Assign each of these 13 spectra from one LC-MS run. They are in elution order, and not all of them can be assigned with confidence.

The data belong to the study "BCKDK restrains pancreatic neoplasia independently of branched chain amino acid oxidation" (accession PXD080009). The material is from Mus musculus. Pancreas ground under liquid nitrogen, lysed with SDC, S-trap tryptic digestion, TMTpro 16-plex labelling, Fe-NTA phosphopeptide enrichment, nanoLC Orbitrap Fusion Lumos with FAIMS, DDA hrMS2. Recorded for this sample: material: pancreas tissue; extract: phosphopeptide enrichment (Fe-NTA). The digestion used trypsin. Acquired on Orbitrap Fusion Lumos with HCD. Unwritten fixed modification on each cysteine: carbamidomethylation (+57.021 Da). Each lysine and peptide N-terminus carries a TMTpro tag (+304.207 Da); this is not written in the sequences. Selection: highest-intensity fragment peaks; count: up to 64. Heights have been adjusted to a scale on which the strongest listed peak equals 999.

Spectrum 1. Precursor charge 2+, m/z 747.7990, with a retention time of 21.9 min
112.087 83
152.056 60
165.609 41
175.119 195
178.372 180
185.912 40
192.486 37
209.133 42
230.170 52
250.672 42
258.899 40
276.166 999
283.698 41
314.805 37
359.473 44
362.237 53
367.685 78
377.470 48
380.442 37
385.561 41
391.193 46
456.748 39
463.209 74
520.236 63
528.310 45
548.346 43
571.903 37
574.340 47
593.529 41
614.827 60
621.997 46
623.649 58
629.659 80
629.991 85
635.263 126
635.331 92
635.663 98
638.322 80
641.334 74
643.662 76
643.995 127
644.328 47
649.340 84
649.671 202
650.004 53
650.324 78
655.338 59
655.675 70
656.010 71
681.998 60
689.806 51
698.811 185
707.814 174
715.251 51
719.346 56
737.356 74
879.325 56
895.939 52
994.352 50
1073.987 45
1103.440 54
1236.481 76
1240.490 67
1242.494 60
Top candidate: GSS[+79.9663]EDDEDTR (likely, 70%) / GS[+79.9663]SEDDEDTR (unlikely, 30%)
Localization is not certain.
Ion assignments for the first candidate: 112.09 -> imm(R-NH3), 175.12 -> y1, 276.17 -> y2, 362.24 -> b1, 391.19 -> y3, 520.24 -> y4, 635.26 -> y5, 698.81 -> prec-H3PO4²⁺, 879.33 -> y7

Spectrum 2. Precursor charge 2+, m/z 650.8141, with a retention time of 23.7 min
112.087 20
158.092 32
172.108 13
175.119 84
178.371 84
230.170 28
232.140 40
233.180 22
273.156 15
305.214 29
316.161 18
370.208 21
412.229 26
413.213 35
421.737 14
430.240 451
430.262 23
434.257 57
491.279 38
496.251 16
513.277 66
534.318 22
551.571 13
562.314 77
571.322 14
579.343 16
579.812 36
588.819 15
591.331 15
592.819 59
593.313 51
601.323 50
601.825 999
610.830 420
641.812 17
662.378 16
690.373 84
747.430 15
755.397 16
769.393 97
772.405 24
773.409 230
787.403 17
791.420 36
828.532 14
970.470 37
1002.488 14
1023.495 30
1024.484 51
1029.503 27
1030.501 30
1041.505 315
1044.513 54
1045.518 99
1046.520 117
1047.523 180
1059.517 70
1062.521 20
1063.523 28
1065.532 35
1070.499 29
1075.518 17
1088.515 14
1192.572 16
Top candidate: EGAQT[+79.9663]PTGR (confident, 99%)
Modified residues: phosphorylation on T5 | Molecular formula: C44[13C]7H87N14[15N]2O21P | Theoretical neutral mass: 1299.6145 Da | Intensity explained: 52% | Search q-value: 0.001 | Order taken from the database: P6-T7
Ion assignments: 112.09 -> imm(R-NH3), 158.09 -> y1-NH3, 175.12 -> y1, 232.14 -> y2, 305.21 -> intact tag, 316.16 -> y3-NH3, 412.23 -> y4-H2O, 413.21 -> y4-NH3, 430.24 -> y4, 434.26 -> b1, 491.28 -> b2, 513.28 -> y5-H3PO4, 534.32 -> a3, 562.31 -> b3, 601.83 -> prec-H3PO4²⁺, 641.81 -> prec-H2O²⁺, 662.38 -> a4, 690.37 -> b4, 769.39 -> y8-H3PO4, 773.41 -> b5-H3PO4

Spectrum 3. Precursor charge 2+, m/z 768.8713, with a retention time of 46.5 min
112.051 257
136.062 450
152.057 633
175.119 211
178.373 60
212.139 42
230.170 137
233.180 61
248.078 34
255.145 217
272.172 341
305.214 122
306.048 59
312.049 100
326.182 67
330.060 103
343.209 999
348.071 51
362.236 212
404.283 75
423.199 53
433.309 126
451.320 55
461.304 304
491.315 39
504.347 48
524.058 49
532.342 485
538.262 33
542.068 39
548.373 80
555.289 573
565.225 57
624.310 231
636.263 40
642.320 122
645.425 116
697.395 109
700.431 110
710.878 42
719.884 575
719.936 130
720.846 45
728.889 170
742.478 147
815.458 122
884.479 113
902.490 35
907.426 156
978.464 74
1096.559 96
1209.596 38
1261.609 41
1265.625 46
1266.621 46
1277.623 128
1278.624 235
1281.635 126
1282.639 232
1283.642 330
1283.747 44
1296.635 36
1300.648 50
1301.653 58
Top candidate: GVAPADS[+79.9663]PDAPR (confident, 99%)
Modified residues: phosphorylation on S7 | Molecular formula: C56[13C]7H103N16[15N]2O24P | Theoretical neutral mass: 1535.7306 Da | Intensity explained: 52% | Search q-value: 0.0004 | Order taken from the database: P4-A5, P8-D9
Ion assignments: 175.12 -> y1, 255.15 -> y2-NH3, 272.17 -> y2, 305.21 -> intact tag, 326.18 -> y3-NH3, 343.21 -> y3, 362.24 -> b1, 433.31 -> a2, 461.30 -> b2, 504.35 -> a3, 532.34 -> b3, 538.26 -> y5-NH3, 555.29 -> y5, 624.31 -> y6-H3PO4, 700.43 -> b5, 719.88 -> prec-H3PO4²⁺, 815.46 -> b6, 884.48 -> b7-H3PO4, 907.43 -> y9-H3PO4, 978.46 -> y10-H3PO4, 1096.56 -> b9-H3PO4

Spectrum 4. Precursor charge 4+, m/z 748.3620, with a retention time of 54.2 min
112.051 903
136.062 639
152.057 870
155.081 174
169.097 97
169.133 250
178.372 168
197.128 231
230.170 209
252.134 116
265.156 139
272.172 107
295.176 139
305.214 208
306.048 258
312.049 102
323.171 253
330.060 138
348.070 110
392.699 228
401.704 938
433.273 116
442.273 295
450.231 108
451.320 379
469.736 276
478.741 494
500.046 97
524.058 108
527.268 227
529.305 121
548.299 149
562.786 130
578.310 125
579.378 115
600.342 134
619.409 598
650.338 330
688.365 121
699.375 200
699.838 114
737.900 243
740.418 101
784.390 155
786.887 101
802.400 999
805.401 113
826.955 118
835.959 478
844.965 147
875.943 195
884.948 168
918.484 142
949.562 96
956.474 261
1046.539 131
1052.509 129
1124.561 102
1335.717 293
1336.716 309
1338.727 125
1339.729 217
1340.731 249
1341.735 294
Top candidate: HSASDPGPAPVVNSSS[+79.9663]RSSS[+79.9663]PAK (unlikely, 15%) / HSASDPGPAPVVNS[+79.9663]SSRSSS[+79.9663]PAK (unlikely, 15%) / HSASDPGPAPVVNSS[+79.9663]SRSSS[+79.9663]PAK (unlikely, 15%) / HSASDPGPAPVVNSSSRS[+79.9663]SS[+79.9663]PAK (unlikely, 10%)
Localization is not certain.
Ion assignments for the first candidate: 252.13 -> PGP internal, 265.16 -> b2²⁺, 305.21 -> intact tag, 323.17 -> PGPA internal, 392.70 -> b5-H2O²⁺, 401.70 -> b5²⁺, 442.27 -> b1, 450.23 -> b6²⁺, 451.32 -> y1, 469.74 -> b7-H2O²⁺, 478.74 -> b7²⁺, 527.27 -> b8²⁺, 529.31 -> b2, 562.79 -> b9²⁺, 600.34 -> b3, 619.41 -> y3, 784.39 -> b5-H2O, 786.89 -> y12-H3PO4²⁺, 802.40 -> b5, 884.95 -> y14-H3PO4²⁺, 956.47 -> b7, 1124.56 -> b9
Likely interfering peptide: QDEQLQK, 2+, precursor 748.93. Ions: 548.30 -> b2, 579.38 -> y2, 805.40 -> b4, 918.48 -> b5, 949.56 -> y5, 1046.54 -> b6

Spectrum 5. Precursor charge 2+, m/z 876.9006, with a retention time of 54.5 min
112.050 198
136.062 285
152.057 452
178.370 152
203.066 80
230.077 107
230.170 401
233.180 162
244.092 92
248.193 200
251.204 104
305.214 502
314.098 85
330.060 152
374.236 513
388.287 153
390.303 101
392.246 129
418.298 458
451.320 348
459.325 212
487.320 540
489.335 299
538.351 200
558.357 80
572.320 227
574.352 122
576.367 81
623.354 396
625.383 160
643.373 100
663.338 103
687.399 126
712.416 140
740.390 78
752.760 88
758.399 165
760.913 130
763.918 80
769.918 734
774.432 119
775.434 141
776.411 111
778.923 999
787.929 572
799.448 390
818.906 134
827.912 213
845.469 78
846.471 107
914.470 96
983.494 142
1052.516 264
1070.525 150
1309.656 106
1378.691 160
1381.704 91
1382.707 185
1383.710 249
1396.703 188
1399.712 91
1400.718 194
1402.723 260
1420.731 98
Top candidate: S[+79.9663]ISS[+79.9663]DSSSSK (probable, 90%) / SIS[+79.9663]S[+79.9663]DSSSSK (unlikely, 5%)
Localization is not certain.
Modified residues: phosphorylation on S1 and phosphorylation on S4 | Molecular formula: C53[13C]14H117N13[15N]4O32P2 | Theoretical neutral mass: 1751.7877 Da | Intensity explained: 22% | Order taken from the database: S1-S4
Ion assignments for the first candidate: 305.21 -> intact tag, 451.32 -> y1, 487.32 -> b2-H3PO4, 538.35 -> y2, 574.35 -> b3-H3PO4, 625.38 -> y3, 712.42 -> y4, 799.45 -> y5, 827.91 -> prec-H3PO4²⁺, 914.47 -> y6, 983.49 -> y7-H3PO4, 1070.53 -> y8-H3PO4

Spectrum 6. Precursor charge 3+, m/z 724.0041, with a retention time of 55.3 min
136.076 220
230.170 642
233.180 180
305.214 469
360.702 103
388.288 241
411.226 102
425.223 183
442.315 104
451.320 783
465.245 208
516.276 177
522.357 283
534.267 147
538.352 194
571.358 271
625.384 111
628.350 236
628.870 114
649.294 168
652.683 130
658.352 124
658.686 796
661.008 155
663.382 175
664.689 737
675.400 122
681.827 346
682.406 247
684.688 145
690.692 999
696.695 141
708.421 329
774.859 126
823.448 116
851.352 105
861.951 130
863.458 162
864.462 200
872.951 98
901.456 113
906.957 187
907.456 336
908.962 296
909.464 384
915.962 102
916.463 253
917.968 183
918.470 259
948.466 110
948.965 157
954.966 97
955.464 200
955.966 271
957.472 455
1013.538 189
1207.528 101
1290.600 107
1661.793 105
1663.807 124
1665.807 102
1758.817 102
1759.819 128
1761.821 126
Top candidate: CS[+79.9663]DS[+79.9663]DEEKK (probable, 90%)
Modified residues: phosphorylation on S2 and phosphorylation on S4 | Molecular formula: C65[13C]21H145N15[15N]6O36P2S | Theoretical neutral mass: 2168.9884 Da | Intensity explained: 16% | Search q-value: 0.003 | Order taken from the database: S2-S4
Ion assignments: 305.21 -> intact tag, 442.32 -> y2²⁺, 451.32 -> y1, 465.25 -> b1, 534.27 -> b2-H3PO4, 571.36 -> y4²⁺, 628.87 -> y5²⁺, 649.29 -> b3-H3PO4, 663.38 -> y6-H3PO4²⁺

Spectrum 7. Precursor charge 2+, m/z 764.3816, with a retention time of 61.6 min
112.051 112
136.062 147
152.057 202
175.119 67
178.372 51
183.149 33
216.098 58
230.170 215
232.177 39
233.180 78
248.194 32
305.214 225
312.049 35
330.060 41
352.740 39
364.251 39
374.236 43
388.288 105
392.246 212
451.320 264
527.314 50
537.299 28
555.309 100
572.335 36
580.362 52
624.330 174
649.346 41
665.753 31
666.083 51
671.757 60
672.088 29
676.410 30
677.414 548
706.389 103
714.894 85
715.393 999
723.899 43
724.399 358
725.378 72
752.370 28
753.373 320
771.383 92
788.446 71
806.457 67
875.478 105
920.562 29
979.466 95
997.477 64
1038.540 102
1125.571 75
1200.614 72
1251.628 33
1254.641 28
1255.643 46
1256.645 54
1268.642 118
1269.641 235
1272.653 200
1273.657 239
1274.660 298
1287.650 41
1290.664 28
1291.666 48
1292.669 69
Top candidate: SYS[+79.9663]EPEK (confident, 99%)
Modified residues: phosphorylation on S3 | Molecular formula: C52[13C]14H105N10[15N]4O24P | Theoretical neutral mass: 1526.7515 Da | Intensity explained: 46% | Order taken from the database: none
Ion assignments: 305.21 -> intact tag, 364.25 -> a1, 392.25 -> b1, 451.32 -> y1, 527.31 -> a2, 537.30 -> b2-H2O, 555.31 -> b2, 580.36 -> y2, 624.33 -> b3-H3PO4, 677.41 -> y3, 715.39 -> prec-H3PO4²⁺, 753.37 -> b4-H3PO4, 788.45 -> y4-H2O, 806.46 -> y4, 875.48 -> y5-H3PO4, 979.47 -> b6-H3PO4, 1038.54 -> y6-H3PO4

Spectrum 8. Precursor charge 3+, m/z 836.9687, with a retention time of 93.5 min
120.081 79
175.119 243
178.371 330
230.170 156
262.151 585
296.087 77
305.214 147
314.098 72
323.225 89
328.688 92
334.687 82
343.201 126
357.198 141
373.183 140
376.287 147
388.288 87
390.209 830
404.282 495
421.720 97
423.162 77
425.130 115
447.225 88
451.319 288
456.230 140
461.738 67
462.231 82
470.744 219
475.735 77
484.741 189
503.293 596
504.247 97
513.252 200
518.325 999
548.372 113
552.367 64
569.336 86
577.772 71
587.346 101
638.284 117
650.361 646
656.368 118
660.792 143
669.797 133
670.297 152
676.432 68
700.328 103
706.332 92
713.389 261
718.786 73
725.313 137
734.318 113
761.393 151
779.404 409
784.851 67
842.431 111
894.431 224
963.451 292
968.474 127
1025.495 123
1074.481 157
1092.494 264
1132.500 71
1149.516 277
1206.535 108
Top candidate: AM[+15.9949]QDS[+79.9663]PEEEECGEMGS[+79.9663]SR (possible, 50%) / AM[+15.9949]QDSPEEEECGEMGS[+79.9663]S[+79.9663]R (unlikely, 5%)
Localization is not certain.
Ion assignments for the first candidate: 175.12 -> y1, 262.15 -> y2, 305.21 -> intact tag, 587.35 -> b3-CH4SO

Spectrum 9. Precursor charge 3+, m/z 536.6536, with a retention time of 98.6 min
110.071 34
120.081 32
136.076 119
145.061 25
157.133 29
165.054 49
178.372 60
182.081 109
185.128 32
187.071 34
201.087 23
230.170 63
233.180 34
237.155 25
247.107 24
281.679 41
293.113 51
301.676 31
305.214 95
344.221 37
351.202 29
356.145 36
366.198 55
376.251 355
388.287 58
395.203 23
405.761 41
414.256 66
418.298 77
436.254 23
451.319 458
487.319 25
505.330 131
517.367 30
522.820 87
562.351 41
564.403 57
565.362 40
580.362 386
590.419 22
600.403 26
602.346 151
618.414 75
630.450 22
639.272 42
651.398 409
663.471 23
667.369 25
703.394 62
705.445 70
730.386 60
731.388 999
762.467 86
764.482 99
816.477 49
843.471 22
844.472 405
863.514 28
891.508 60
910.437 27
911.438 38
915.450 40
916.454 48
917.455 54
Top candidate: APEEILAEK (confident, 99%)
Modified residues: only the fixed ones | Molecular formula: C60[13C]14H124N12[15N]4O22 | Theoretical neutral mass: 1606.9427 Da | Intensity explained: 62% | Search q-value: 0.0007 | Order taken from the database: P2-E3
Ion assignments: 157.13 -> LA-CO internal, 185.13 -> LA internal, 201.09 -> AE internal, 281.68 -> y2-H2O²⁺, 305.21 -> intact tag, 356.15 -> PEE internal, 376.25 -> b1, 451.32 -> y1, 562.35 -> y2-H2O, 580.36 -> y2, 602.35 -> b3, 651.40 -> y3, 703.39 -> a4, 731.39 -> b4, 764.48 -> y4, 816.48 -> a5, 844.47 -> b5

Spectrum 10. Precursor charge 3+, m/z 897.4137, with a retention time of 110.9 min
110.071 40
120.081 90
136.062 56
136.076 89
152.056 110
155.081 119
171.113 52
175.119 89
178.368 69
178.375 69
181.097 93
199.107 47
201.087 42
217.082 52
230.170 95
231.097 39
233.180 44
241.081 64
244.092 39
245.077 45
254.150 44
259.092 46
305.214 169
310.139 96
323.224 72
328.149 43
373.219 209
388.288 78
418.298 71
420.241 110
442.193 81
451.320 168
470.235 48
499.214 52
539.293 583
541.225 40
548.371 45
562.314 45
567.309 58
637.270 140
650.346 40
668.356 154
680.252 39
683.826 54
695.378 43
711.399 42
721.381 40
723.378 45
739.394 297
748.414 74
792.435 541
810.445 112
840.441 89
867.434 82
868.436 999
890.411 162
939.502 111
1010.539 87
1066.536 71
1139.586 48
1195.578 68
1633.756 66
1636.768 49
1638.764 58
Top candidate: DFTAEPTENGSEAFPGVPS[+79.9663]PTR (confident, 99%)
Modified residues: phosphorylation on S19 | Molecular formula: C108[13C]7H174N27[15N]2O43P | Theoretical neutral mass: 2689.2233 Da | Intensity explained: 73% | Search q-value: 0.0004 | Order taken from the database: P6-T7, N9-F14, P15-V17, P18-S19, P20-T21
Ion assignments: 120.08 -> imm(F), 155.08 -> PG internal, 171.11 -> PT-CO internal, 175.12 -> y1, 181.10 -> PT-H2O internal, 199.11 -> PT internal, 201.09 -> AE internal, 217.08 -> SE internal, 231.10 -> TE internal, 244.09 -> EN internal, 254.15 -> PGV internal, 305.21 -> intact tag, 310.14 -> EPT-H2O internal, 328.15 -> EPT internal, 373.22 -> y3, 420.24 -> b1, 442.19 -> PTEN internal, 499.21 -> PTENG internal, 539.29 -> y5-H3PO4, 567.31 -> b2, 637.27 -> y5, 650.35 -> b3-H2O, 668.36 -> b3, 695.38 -> y7-H3PO4, 711.40 -> a4, 721.38 -> b4-H2O, 739.39 -> b4, 792.44 -> y8-H3PO4, 840.44 -> a5, 868.44 -> b5, 890.41 -> y8, 939.50 -> y9-H3PO4, 1010.54 -> y10-H3PO4, 1066.54 -> b7, 1139.59 -> y11-H3PO4, 1195.58 -> b8

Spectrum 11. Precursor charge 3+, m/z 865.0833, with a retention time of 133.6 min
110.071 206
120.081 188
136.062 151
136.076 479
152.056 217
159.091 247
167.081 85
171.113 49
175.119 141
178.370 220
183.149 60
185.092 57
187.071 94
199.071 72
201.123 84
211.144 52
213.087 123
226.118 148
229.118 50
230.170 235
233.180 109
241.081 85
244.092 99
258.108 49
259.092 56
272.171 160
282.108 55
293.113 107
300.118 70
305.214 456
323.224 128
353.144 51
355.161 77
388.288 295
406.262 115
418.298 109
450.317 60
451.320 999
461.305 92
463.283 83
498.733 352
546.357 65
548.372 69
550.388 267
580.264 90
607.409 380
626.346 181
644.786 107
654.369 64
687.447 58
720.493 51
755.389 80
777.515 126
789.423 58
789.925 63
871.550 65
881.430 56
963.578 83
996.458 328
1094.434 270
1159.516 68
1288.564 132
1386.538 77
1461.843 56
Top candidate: TGYES[+79.9663]GDYEMLGEGLGVK (confident, 99%)
Modified residues: phosphorylation on S5 | Molecular formula: C98[13C]14H176N21[15N]4O40PS | Theoretical neutral mass: 2592.2316 Da | Intensity explained: 49% | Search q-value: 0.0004 | Order taken from the database: S5-D7, Y8-E9, M10-L11, G12-E13
Ion assignments: 136.08 -> imm(Y), 171.11 -> LG internal, 187.07 -> GE internal, 244.09 -> GEG internal, 293.11 -> YE internal, 305.21 -> intact tag, 406.26 -> b1, 451.32 -> y1, 463.28 -> b2, 550.39 -> y2, 607.41 -> y3, 626.35 -> b3, 720.49 -> y4, 755.39 -> b4, 777.52 -> y5, 881.43 -> b6-H3PO4, 963.58 -> y7, 996.46 -> b7-H3PO4, 1094.43 -> b7, 1159.52 -> b8-H3PO4, 1288.56 -> b9-H3PO4, 1386.54 -> b9

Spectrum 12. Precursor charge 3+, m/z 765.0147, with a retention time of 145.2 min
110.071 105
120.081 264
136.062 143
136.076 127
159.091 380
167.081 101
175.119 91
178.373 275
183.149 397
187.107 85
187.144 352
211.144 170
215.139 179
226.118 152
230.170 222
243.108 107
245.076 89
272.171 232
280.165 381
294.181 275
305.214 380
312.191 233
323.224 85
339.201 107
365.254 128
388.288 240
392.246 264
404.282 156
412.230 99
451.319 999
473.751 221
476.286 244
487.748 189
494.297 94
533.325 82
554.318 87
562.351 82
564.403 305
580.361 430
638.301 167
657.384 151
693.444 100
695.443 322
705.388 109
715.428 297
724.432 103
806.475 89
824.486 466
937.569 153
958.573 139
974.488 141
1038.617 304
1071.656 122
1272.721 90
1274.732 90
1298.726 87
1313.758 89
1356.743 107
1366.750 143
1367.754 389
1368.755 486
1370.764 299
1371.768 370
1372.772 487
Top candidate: SPS[+79.9663]FAS[+79.9663]EWDEIEK (probable, 90%)
Modified residues: phosphorylation on S3 and phosphorylation on S6 | Molecular formula: C84[13C]14H149N17[15N]4O37P2 | Theoretical neutral mass: 2292.0250 Da | Intensity explained: 22% | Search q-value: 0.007 | Order taken from the database: P2-E10
Ion assignments: 120.08 -> imm(F), 159.09 -> imm(W), 305.21 -> intact tag, 392.25 -> b1, 451.32 -> y1, 562.35 -> y2-H2O, 580.36 -> y2, 693.44 -> y3, 705.39 -> b4-H3PO4

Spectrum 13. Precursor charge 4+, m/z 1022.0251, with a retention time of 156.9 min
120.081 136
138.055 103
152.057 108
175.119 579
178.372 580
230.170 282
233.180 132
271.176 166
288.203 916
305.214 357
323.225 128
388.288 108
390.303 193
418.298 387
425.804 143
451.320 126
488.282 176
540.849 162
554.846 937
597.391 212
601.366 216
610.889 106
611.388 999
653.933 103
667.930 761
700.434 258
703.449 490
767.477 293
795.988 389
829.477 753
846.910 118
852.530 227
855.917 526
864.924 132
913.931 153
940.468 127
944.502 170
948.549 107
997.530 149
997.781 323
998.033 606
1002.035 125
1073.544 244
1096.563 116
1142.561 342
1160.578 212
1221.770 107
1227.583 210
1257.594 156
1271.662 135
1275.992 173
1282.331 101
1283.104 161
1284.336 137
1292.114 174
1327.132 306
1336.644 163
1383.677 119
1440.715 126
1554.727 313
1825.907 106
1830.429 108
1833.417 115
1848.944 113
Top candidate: IKEELIAQGLLESEDRPAEDS[+79.9663]EDEVLAELR (probable, 95%)
Modified residues: phosphorylation on S21 | Molecular formula: C160[13C]14H289N40[15N]4O65P | Theoretical neutral mass: 4084.0750 Da | Intensity explained: 71% | Order taken from the database: L11-S21, A27-E28
Ion assignments: 175.12 -> y1, 271.18 -> y2-NH3, 288.20 -> y2, 305.21 -> intact tag, 390.30 -> a1, 418.30 -> b1, 425.80 -> b2²⁺, 488.28 -> y4, 554.85 -> b4²⁺, 601.37 -> y5, 611.39 -> b5²⁺, 667.93 -> b6²⁺, 700.43 -> y6, 703.45 -> b7²⁺, 767.48 -> b8²⁺, 795.99 -> b9²⁺, 829.48 -> y7, 852.53 -> b10²⁺, 855.92 -> y15-H3PO4²⁺, 944.50 -> y8, 997.53 -> prec-H3PO4⁴⁺, 997.78 -> prec-H3PO4⁴⁺ 13C, 998.03 -> prec-H3PO4⁴⁺ 13C2, 1073.54 -> y9, 1142.56 -> y10-H3PO4, 1221.77 -> b5, 1227.58 -> y22-H3PO4²⁺, 1257.59 -> y11-H3PO4, 1327.13 -> y24-H3PO4²⁺, 1383.68 -> y25-H3PO4²⁺, 1554.73 -> y14-H3PO4, 1825.91 -> b27-H2O²⁺